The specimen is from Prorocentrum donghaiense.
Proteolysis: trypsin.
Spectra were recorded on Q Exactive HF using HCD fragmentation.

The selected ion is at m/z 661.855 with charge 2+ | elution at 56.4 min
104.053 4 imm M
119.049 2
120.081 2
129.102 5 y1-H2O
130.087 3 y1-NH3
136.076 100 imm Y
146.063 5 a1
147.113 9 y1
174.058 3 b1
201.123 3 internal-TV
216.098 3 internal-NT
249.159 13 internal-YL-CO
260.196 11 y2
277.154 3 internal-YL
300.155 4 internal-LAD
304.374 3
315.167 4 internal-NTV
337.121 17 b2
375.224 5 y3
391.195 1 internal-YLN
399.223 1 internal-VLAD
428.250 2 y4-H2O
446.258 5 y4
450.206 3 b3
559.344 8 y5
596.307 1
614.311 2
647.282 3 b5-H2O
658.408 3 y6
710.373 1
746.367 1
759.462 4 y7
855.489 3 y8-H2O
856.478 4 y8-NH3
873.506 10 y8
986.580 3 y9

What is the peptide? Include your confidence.
[Acetyl]-MYLNTVLADIK, probability 99%

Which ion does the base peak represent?
You are looking at imm Y at m/z 136.076, which corresponds to the immonium ion of tyrosine.